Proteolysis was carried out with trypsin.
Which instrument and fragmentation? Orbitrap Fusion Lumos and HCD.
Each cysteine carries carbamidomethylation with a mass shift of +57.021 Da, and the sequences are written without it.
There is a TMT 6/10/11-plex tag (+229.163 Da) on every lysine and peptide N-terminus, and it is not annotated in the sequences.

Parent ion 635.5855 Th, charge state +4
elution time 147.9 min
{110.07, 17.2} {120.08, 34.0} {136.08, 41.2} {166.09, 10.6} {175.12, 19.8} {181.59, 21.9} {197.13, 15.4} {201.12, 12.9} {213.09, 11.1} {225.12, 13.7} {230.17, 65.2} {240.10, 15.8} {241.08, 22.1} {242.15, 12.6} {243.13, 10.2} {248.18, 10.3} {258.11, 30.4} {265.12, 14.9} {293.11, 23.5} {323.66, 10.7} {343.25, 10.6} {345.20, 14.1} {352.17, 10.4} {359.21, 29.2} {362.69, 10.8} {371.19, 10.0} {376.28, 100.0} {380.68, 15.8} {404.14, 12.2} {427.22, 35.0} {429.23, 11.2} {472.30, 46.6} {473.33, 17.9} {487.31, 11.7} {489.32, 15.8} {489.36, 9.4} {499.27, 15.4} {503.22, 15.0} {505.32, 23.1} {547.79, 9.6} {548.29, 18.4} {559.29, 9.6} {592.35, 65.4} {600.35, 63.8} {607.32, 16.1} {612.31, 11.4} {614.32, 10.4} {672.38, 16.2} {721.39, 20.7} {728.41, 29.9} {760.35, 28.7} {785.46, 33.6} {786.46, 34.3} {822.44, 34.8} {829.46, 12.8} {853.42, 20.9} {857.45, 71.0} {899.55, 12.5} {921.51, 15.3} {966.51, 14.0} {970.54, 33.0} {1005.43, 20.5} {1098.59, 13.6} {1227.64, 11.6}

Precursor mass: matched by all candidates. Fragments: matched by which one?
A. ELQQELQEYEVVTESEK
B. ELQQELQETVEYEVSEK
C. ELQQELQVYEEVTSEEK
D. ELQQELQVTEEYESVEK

Result: A, ELQQELQEYEVVTESEK. Matched b and y ions per candidate: 14 for A, 11 for B, 12 for C and 9 for D.

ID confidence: 0.99
Peaks accounted for: y1 = 376.28, b5 = 857.45, y3 = 592.35, tag ion = 230.17, b3 = 600.35, b2 = 472.30, Y immonium = 136.08, y5 = 822.44, b6 = 970.54, int QE = 258.11, b4 = 728.41, b1 = 359.21, int EY = 293.11, y2 = 505.32, y4 = 721.39, int QE-H2O = 240.10, y6 = 921.51, int EY-CO = 265.12, int EL-H2O = 225.12, b7 = 1098.59, int VT = 201.12, a5 = 829.46, int LQ = 242.15, y2-H2O = 487.31, b8 = 1227.64, int EL = 243.13, int QEL = 371.19